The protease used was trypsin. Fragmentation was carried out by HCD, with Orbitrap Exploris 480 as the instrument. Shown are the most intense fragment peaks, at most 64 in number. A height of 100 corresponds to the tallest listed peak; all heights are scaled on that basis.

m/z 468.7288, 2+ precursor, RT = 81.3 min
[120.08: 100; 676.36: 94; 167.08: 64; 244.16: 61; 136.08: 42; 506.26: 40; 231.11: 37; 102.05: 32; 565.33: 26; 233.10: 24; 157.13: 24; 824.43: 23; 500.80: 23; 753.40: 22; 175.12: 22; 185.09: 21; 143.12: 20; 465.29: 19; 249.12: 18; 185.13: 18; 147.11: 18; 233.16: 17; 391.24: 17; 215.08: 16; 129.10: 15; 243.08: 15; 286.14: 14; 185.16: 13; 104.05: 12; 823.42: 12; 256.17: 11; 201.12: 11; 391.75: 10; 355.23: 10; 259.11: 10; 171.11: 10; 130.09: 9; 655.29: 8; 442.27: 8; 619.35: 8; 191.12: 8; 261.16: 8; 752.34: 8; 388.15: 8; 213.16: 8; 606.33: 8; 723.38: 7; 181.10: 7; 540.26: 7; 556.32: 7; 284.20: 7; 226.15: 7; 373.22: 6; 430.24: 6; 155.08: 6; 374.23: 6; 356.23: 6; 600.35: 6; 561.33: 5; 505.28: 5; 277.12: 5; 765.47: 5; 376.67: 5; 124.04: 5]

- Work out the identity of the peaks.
  147.11 y1 +K, 244.16 y2 +P, 391.24 y3 +F, 506.26 y4 +D, 619.35 y5 +L, 676.36 y6 +G, 129.10 y1-H2O, 130.09 y1-NH3, 226.15 y2-H2O, 373.22 y3-H2O, 243.08 b2-H2O, 102.05 a1, 233.10 a2, 286.14 internal-GLD, 104.05 Imm-M, 120.08 Imm-F

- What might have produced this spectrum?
  #1 EMGLDFPK (prob. 99%)

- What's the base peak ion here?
  Ion Imm-F is the peak at m/z 120.08: the immonium ion of phenylalanine.

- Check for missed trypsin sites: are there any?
  No.